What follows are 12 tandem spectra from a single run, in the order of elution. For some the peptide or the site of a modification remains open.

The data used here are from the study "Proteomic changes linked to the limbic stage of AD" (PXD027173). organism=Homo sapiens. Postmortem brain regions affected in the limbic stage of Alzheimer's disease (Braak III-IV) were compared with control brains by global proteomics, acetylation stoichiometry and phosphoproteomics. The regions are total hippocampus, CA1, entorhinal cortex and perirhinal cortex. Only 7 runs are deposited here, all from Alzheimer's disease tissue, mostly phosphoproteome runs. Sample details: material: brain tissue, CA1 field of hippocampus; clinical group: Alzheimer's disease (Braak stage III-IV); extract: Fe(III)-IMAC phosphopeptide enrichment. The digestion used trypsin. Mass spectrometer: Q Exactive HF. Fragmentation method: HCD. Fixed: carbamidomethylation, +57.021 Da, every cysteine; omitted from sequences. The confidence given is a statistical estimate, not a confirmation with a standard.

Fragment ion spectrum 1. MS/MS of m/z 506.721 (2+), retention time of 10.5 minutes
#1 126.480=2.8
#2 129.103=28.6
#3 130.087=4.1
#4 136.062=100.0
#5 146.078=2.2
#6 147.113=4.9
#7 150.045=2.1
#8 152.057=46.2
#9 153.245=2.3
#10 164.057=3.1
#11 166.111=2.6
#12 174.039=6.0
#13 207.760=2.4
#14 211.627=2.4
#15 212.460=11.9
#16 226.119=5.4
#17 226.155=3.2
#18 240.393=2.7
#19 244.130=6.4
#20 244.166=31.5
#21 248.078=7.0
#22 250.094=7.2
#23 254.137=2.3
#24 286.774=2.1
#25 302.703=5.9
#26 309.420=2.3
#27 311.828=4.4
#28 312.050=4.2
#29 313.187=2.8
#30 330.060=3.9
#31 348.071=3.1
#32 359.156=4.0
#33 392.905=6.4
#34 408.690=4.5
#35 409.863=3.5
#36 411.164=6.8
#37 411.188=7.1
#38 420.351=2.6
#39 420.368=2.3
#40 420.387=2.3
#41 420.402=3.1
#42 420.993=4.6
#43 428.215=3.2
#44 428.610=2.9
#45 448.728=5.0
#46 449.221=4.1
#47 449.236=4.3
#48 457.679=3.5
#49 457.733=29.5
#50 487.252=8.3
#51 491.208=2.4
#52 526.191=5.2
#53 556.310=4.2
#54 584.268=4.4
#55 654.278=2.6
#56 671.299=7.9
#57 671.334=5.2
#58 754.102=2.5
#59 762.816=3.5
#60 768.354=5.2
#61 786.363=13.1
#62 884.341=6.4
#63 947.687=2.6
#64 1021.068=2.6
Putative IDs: {"KDDKDS[Phospho]PK": 0.99}
Modifications: phosphorylation on S6
Observed mass: 1011.427 Da
Annotation:
147.113: y1+
244.166: y2+
411.164: y3+
526.191: y4+
884.341: y7+
244.130: b2+
359.156: b3+
487.252: b4+
129.103: y1-H2O+
130.087: y1-NH3+
226.155: y2-H2O+
313.187: y3-H3PO4+
428.215: y4-H3PO4+
556.310: y5-H3PO4+
671.334: y6-H3PO4+
786.363: y7-H3PO4+
226.119: b2-H2O+
584.268: b5-H2O+
671.299: b6-H3PO4+
768.354: b7-H3PO4+
457.733: precursor-H3PO4++

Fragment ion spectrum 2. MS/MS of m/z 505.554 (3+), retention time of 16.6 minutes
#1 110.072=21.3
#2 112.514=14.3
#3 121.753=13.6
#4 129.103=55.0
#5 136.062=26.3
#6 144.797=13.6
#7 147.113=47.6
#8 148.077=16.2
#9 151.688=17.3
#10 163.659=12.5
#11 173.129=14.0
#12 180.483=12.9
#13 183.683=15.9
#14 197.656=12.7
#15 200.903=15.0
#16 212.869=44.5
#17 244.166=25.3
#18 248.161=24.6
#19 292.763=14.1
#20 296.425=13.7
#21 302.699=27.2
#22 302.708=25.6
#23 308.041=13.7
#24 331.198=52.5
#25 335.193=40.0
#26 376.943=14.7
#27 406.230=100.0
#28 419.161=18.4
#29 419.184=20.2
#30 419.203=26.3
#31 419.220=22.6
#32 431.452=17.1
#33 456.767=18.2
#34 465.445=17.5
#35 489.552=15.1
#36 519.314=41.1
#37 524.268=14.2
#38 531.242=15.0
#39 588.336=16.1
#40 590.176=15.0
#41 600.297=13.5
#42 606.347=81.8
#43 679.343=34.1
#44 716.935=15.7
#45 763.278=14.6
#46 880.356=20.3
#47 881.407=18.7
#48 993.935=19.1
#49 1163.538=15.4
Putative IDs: {"SSQHGGS[Phospho]STSLASTK": 0.30, "SSQHGGSS[Phospho]TSLASTK": 0.25, "SS[Phospho]QHGGSSTSLASTK": 0.15, "S[Phospho]SQHGGSSTSLASTK": 0.15}
Observed mass: 1513.640 Da
Annotation (first sequence):
147.113: y1+
248.161: y2+
335.193: y3+
406.230: y4+
519.314: y5+
606.347: y6+
129.103: y1-H2O+
588.336: y6-H2O+
110.072: imm. H

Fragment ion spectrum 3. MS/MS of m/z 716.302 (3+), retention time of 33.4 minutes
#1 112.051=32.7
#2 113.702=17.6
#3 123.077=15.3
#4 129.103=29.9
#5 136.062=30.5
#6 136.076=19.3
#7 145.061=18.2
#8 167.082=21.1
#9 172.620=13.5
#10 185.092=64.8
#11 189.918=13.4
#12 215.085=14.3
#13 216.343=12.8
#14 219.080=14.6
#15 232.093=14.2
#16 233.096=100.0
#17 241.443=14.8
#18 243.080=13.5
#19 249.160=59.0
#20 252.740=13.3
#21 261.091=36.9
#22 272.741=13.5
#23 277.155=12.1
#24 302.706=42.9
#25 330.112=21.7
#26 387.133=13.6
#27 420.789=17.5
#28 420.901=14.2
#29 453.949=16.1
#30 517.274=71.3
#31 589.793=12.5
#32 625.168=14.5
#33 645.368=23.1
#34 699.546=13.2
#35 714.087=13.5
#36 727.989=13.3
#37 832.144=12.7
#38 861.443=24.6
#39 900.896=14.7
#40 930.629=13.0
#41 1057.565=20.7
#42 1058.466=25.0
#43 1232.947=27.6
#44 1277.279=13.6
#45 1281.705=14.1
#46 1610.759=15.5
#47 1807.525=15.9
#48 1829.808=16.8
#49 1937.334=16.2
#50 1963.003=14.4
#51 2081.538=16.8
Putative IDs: {"EMSGSNETSS[Phospho]PVSEKPSASR": 0.55, "EMSGSNETS[Phospho]SPVSEKPSASR": 0.15, "EMSGSNET[Phospho]SSPVSEKPSASR": 0.05, "EMSGS[Phospho]NETSSPVSEKPSASR": 0.05}
Observed mass: 2145.884 Da
Annotation (first sequence):
517.274: y5+
645.368: y6+
861.443: y8+
1057.565: y10+
261.091: b2+
243.080: b2-H2O+
330.112: b3-H2O+
387.133: b4-H2O+
233.096: a2+
232.093: internal SGS

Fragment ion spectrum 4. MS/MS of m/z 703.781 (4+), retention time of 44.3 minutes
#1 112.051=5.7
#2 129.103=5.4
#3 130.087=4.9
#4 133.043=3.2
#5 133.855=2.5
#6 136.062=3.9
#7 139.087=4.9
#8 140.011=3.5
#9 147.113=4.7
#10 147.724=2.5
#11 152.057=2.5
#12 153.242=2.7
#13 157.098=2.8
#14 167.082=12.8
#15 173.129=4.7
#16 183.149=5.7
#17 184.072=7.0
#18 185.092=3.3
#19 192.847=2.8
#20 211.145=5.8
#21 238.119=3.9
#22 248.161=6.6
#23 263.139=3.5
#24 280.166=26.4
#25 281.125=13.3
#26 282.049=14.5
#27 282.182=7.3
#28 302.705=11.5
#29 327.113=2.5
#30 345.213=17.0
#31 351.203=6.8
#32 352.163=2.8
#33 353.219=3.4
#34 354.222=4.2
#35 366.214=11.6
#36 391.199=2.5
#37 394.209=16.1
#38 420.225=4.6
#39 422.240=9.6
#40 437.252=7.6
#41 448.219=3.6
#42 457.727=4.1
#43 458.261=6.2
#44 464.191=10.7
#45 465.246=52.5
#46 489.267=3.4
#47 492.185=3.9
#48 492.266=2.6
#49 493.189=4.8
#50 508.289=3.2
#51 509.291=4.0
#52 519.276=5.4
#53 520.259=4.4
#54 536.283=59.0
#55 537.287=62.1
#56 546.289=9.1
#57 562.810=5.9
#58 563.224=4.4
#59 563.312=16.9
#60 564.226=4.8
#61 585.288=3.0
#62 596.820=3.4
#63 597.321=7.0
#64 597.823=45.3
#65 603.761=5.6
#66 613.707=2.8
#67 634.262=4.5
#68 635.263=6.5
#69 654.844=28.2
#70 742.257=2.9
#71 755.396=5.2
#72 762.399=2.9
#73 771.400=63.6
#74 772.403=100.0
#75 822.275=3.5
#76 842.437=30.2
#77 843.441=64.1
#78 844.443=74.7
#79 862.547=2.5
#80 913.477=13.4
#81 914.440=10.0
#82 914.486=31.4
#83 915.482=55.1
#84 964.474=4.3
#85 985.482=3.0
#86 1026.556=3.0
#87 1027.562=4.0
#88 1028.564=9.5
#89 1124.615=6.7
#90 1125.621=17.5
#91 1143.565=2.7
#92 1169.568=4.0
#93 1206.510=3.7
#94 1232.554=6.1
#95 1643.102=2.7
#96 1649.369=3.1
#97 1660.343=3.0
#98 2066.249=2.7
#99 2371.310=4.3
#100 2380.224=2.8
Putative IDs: {"HEPHQDS[Phospho]GEEAEGCPSAPEETPVDK": 0.90}
Modifications: phosphorylation on S7
Observed mass: 2811.095 Da
Annotation:
147.113: y1+
458.261: y4+
914.440: y8+
457.727: y8++
985.482: y9+
1169.568: y11+
585.288: y11++
613.707: b10++
742.257: b13++
822.275: b14++
129.103: y1-H2O+
130.087: y1-NH3+
133.043: imm. C(cam)

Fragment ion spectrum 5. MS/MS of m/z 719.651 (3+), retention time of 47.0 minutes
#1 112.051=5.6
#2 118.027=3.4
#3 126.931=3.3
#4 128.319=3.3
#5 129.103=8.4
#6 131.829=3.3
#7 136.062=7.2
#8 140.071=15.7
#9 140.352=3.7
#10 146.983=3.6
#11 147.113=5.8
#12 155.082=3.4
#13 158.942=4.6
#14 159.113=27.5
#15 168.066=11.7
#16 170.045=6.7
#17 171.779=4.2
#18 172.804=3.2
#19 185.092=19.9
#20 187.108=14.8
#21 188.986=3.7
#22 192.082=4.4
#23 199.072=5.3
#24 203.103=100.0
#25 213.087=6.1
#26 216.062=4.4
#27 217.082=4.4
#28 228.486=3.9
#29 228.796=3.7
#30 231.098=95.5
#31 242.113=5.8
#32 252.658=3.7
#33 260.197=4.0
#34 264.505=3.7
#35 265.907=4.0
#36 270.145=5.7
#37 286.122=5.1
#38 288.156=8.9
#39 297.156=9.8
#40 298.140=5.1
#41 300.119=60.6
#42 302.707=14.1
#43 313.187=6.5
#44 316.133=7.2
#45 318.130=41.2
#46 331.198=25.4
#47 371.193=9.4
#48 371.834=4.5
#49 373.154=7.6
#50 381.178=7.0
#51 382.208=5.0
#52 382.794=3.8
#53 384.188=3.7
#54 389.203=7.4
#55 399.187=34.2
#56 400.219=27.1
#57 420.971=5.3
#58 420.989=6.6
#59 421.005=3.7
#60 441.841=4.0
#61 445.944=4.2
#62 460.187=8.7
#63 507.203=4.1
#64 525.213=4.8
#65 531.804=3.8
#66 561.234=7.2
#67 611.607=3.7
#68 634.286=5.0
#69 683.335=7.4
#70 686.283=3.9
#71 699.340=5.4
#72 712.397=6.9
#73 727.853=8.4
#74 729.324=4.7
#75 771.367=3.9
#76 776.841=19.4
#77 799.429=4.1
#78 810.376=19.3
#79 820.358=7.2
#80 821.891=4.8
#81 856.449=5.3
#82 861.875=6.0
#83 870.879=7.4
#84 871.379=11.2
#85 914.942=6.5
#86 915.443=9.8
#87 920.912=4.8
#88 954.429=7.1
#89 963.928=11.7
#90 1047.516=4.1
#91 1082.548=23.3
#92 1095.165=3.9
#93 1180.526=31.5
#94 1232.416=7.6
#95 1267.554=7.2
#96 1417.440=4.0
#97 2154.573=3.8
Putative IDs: {"TESVTSGPMSPEGSPSKS[Phospho]PSK": 0.95}
Modifications: phosphorylation on S18
Observed mass: 2155.931 Da
Annotation:
147.113: y1+
331.198: y3+
810.376: y7+
954.429: y9+
1180.526: y11+
1267.554: y12+
634.286: y12++
776.841: y15++
820.358: y16++
870.879: y17++
963.928: y19++
231.098: b2+
318.130: b3+
129.103: y1-H2O+
313.187: y3-H2O+
400.219: y4-H3PO4+
712.397: y7-H3PO4+
799.429: y8-H3PO4+
856.449: y9-H3PO4+
1082.548: y11-H3PO4+
699.340: y14-H3PO4++
727.853: y15-H3PO4++
771.367: y16-H3PO4++
821.891: y17-H3PO4++
861.875: y17-H2O++
914.942: y19-H3PO4++
213.087: b2-H2O+
300.119: b3-H2O+
399.187: b4-H2O+
203.103: a2+
155.082: internal GP
159.113: internal SV-CO
185.092: internal SP
187.108: internal SV
199.072: internal ES-H2O
217.082: internal ES
242.113: internal SGP
270.145: internal SVT-H2O
286.122: internal GPM
288.156: internal SVT
316.133: internal PMS
373.154: internal SGPM
871.379: y17++ 13C
915.443: y19-H3PO4++ 13C

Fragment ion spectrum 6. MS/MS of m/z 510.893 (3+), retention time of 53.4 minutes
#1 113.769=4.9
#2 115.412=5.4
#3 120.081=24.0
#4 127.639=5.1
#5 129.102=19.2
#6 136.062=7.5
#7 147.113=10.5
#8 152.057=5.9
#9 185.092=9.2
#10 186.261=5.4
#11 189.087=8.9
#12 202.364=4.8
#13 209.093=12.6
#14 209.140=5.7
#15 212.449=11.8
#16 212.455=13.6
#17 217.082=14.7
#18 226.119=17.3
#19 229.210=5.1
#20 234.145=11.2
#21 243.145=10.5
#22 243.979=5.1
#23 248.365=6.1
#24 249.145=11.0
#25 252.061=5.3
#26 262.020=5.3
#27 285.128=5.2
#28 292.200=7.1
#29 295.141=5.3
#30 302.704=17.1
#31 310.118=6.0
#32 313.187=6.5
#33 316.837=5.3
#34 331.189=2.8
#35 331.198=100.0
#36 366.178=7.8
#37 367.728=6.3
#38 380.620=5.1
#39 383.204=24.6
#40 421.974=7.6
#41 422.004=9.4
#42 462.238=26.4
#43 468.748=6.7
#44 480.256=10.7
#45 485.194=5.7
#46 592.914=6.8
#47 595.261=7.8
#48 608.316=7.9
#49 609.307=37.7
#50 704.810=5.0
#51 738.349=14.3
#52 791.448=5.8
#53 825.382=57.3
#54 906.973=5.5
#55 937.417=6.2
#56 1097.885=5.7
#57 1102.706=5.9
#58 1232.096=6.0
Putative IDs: {"NKAS[Phospho]PQSEFMPSK": 0.99}
Modifications: phosphorylation on S4
Observed mass: 1529.657 Da
Annotation:
147.113: y1+
234.145: y2+
331.198: y3+
462.238: y4+
609.307: y5+
738.349: y6+
825.382: y7+
243.145: b2+
129.102: y1-H2O+
313.187: y3-H2O+
226.119: b2-NH3+
383.204: b4-H3PO4+
480.256: b5-H3PO4+
608.316: b6-H3PO4+
185.092: internal PS
189.087: internal SE-CO
217.082: internal SE
120.081: imm. F

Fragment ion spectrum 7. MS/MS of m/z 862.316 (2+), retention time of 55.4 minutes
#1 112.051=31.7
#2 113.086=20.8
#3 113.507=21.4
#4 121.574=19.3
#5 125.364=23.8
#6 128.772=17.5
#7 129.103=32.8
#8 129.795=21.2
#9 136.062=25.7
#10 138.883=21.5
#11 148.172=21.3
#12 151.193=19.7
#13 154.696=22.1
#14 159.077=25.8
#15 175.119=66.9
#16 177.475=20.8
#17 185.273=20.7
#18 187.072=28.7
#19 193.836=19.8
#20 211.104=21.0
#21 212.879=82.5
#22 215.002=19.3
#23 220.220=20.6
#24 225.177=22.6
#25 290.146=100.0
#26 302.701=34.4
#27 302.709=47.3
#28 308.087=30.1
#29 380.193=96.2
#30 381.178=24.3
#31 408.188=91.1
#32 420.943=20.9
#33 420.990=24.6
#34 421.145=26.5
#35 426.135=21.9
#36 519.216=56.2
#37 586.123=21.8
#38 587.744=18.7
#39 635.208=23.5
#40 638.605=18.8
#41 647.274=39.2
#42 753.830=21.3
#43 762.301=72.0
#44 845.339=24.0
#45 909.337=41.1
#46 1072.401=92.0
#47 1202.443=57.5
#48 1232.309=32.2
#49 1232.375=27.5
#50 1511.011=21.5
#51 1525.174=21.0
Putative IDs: {"QNS[Phospho]LEYM[Oxidation]DQNDDR": 0.99}
Modifications: phosphorylation on S3 and oxidation on M7
Observed mass: 1722.617 Da
Annotation:
175.119: y1+
290.146: y2+
519.216: y4+
647.274: y5+
762.301: y6+
909.337: y7+
1072.401: y8+
845.339: y7-CH4SO+
635.208: b5-NH3+
426.135: internal YM[Oxidation]D

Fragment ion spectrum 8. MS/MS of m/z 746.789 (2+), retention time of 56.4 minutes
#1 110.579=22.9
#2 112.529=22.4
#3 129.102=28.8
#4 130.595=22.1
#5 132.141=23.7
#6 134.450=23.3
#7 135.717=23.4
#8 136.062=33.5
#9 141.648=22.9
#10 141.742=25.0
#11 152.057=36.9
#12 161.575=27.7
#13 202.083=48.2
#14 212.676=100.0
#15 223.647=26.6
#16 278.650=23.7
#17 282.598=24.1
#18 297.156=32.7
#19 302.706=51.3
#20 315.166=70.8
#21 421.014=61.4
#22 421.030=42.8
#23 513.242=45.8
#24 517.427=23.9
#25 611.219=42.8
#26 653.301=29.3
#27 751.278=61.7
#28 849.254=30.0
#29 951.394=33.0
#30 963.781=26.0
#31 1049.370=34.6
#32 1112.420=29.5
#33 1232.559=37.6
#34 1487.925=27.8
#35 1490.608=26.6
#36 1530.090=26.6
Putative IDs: {"NSLETVGT[Phospho]PDS[Phospho]GR": 0.90}
Modifications: phosphorylation on T8 and phosphorylation on S11
Observed mass: 1491.563 Da
Annotation:
611.219: y5+
849.254: y7+
1049.370: y9+
202.083: b2+
315.166: b3+
513.242: y5-H3PO4+
751.278: y7-H3PO4+
951.394: y9-H3PO4+
297.156: b3-H2O+

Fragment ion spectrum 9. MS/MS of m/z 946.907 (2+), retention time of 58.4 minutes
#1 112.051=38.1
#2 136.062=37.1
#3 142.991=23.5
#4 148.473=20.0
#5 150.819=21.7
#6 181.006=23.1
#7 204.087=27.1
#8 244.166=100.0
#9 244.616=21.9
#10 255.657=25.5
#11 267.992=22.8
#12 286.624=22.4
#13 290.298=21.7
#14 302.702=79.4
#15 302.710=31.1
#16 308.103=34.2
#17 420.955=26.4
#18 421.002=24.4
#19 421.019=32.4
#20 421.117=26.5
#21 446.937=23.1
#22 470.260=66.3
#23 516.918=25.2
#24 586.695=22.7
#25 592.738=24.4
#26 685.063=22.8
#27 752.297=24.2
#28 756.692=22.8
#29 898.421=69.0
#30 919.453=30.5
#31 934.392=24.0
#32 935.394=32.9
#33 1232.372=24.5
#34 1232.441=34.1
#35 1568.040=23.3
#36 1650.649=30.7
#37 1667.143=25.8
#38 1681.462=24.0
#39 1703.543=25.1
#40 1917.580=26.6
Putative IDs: {"TSSAFVGKT[Phospho]PEAS[Phospho]PEPK": 0.25, "T[Phospho]SSAFVGKTPEAS[Phospho]PEPK": 0.25}
Observed mass: 1891.799 Da
Annotation (first sequence):
244.166: y2+
470.260: y4+
934.392: y8+
752.297: b14-NH3++

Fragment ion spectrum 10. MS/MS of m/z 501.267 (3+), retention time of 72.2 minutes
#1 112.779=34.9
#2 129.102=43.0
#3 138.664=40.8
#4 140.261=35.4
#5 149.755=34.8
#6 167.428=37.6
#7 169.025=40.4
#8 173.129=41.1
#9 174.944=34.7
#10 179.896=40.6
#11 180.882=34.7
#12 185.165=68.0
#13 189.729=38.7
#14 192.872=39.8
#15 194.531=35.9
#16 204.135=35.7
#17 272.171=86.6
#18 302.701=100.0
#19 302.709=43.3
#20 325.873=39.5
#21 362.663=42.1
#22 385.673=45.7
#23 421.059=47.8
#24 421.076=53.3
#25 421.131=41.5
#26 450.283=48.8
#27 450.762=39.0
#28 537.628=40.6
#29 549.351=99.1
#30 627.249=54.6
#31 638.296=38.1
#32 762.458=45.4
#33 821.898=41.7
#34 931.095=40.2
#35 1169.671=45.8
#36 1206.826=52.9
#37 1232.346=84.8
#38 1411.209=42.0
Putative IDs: {"RPPVVVNLSTS[Phospho]PR": 0.75, "RPPVVVNLS[Phospho]TSPR": 0.10}
Observed mass: 1500.779 Da
Annotation (first sequence):
272.171: y2+
627.249: y5+
450.283: b4+
549.351: b5+
762.458: b7+

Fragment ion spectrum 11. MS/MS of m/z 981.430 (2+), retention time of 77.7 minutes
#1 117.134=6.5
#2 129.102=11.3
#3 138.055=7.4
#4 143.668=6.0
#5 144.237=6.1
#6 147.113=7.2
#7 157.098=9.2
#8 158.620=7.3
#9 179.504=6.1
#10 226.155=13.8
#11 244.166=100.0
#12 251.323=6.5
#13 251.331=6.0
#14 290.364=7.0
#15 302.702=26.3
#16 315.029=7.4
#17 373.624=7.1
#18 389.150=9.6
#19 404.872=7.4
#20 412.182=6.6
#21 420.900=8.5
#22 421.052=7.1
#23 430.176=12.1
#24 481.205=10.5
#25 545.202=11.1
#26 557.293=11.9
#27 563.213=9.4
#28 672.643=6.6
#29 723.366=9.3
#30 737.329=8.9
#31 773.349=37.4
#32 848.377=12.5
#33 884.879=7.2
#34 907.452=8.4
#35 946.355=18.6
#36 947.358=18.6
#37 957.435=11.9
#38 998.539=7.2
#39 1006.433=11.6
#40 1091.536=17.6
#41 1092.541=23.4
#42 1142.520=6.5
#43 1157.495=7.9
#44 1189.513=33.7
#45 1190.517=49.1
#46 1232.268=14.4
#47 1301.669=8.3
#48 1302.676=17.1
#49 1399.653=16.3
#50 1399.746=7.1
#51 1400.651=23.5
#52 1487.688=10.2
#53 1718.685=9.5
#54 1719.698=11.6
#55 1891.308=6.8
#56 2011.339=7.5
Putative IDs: {"M[Oxidation]GPSSSPIPSPSPS[Phospho]PTDPK": 0.65, "M[Oxidation]GPSSSPIPSPS[Phospho]PSPTDPK": 0.25}
Observed mass: 1960.845 Da
Annotation (first sequence):
147.113: y1+
244.166: y2+
557.293: y5+
1189.513: y11+
1399.653: y13+
389.150: b4+
563.213: b6+
773.349: b8+
957.435: b10+
1718.685: b17+
129.102: y1-H2O+
226.155: y2-H2O+
723.366: y7-H3PO4+
907.452: y9-H3PO4+
1091.536: y11-H3PO4+
1301.669: y13-H3PO4+
412.182: b5-CH4SO+
545.202: b6-H2O+
1092.541: y11-H3PO4+ 13C
1190.517: y11+ 13C
1400.651: y13+ 13C
1719.698: b17+ 13C

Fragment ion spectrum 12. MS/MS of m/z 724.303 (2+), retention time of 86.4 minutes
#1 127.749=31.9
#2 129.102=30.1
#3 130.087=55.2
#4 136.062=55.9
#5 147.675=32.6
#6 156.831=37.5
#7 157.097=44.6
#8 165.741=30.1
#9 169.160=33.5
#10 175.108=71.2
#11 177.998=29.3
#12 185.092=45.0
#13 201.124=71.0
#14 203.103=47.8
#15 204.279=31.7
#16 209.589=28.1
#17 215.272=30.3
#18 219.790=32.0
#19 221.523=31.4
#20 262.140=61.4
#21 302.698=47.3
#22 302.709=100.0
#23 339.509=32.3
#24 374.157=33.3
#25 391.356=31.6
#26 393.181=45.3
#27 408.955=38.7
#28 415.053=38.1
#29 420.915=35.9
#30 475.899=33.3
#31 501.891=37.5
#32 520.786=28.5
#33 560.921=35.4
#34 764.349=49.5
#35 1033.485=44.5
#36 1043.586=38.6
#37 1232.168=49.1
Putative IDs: {"TTNSS[Phospho]LEEIMDK": 0.55, "TTNS[Phospho]SLEEIMDK": 0.30}
Observed mass: 1446.591 Da
Annotation (first sequence):
262.140: y2+
393.181: y3+
764.349: y6+
203.103: b2+
129.102: y1-H2O+
130.087: y1-NH3+
1033.485: y9-H3PO4+
185.092: b2-H2O+
175.108: a2+